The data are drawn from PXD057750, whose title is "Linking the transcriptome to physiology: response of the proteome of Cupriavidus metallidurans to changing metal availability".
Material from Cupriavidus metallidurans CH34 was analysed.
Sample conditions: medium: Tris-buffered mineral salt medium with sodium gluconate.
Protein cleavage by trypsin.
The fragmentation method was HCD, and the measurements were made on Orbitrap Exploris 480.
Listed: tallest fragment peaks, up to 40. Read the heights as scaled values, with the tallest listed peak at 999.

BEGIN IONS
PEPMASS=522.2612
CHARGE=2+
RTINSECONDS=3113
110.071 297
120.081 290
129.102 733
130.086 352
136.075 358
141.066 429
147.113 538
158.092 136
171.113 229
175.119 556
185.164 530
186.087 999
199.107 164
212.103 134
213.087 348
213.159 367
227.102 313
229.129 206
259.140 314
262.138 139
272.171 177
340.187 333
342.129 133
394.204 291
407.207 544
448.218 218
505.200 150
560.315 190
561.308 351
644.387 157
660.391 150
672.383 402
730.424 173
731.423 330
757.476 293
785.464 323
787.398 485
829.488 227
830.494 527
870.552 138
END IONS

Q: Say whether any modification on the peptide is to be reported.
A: Negative.

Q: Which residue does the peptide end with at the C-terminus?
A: Residue: lysine (K).

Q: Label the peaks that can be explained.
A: 147.113 y1; 262.138 y2; 448.218 y3; 561.308 y4; 787.398 y6; 394.204 y6++; 186.087 b3; 129.102 y1-H2O; 130.086 y1-NH3; 158.092 a3; 340.187 internal PEL

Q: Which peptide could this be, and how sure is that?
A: GGAAPELWDK, near certain

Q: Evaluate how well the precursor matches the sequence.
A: That is an error of -0.5 ppm, since the calculated m/z is 522.2615.

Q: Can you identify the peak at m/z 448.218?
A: At m/z 448.218 the ion is y3, which denotes the last 3 residues (WDK), charge 1+.

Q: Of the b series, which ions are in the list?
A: b3.